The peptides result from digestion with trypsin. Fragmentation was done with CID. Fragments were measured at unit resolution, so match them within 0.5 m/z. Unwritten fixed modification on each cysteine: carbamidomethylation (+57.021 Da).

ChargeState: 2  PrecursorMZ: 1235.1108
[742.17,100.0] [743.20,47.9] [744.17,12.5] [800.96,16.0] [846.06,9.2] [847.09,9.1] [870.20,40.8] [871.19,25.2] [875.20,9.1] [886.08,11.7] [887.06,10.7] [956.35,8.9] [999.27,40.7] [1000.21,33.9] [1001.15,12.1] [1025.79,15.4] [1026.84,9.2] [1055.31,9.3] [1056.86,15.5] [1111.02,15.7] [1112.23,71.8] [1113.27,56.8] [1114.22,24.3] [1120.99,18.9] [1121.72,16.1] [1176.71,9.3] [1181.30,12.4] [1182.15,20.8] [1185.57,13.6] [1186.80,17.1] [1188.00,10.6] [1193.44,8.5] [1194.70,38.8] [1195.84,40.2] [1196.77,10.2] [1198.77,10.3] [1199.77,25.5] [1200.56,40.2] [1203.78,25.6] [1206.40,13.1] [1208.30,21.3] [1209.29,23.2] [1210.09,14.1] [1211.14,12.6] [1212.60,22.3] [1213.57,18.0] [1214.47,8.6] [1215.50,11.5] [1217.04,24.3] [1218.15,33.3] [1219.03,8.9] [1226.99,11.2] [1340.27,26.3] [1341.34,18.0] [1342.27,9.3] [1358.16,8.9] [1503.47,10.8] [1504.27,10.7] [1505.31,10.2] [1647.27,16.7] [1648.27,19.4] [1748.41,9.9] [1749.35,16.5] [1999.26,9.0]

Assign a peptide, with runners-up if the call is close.
VEELSYTGSYLDIEKPINAGDR
Reliability: 99%

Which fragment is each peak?
y7: 742.17
y7 13C: 743.20
y8: 870.20
y8 13C: 871.19
y17^2: 956.35
y9: 999.27
y10: 1112.23
y10 13C: 1113.27
y20^2: 1120.99
y21^2: 1185.57
y13: 1503.47
y16: 1748.41